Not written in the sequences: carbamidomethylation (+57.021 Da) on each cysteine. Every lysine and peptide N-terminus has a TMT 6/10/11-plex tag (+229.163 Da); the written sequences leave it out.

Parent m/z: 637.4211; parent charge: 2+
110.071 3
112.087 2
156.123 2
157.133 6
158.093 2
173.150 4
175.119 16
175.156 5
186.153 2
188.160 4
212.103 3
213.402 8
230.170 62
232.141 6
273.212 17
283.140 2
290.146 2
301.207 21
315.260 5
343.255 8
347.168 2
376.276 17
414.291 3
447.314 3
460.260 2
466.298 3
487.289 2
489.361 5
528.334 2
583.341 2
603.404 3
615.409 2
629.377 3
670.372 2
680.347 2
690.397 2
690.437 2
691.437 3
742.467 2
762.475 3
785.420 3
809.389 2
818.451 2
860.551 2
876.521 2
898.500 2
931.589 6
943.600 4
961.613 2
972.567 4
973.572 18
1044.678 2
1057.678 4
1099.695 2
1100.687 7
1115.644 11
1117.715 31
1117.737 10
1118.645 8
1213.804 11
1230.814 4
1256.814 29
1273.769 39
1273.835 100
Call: LANTLKR (confidence 0.90)
Modifications: only the fixed ones; Formula: C51[13C]8H106N14[15N]2O14; Calculated monoisotopic mass: 1272.8284 Da; Precursor error: -0.6 ppm; Source protein: Acetyl-coenzyme A synthetase 2-like, mitochondrial (ACSS1, Q9NUB1); Residues: 153-159; Organism: Homo sapiens; Observed mass: 1272.828 Da
Labelled peaks: imm R-NH3 = 112.087 | y1-NH3 = 158.093 | y1 = 175.119 | intact tag = 230.170 | a1 = 315.260 | b1 = 343.255 | b2 = 414.291 | y6 2+ = 466.298 | b3 = 528.334 | b4 = 629.377 | b5 = 742.467 | y5 = 860.551 | y6 = 931.589 | p = 1273.835

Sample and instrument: The sample material stems from Homo sapiens. Recorded for this sample: material: esophageal biopsy; multiplexed: Barrett's esophagus, paired adjacent normal and non-Barrett's control biopsies. The peptides result from digestion with trypsin. What were the spectra measured on? Q Exactive HF-X. Fragments with a clear isotope pattern were recalculated as singly charged ions.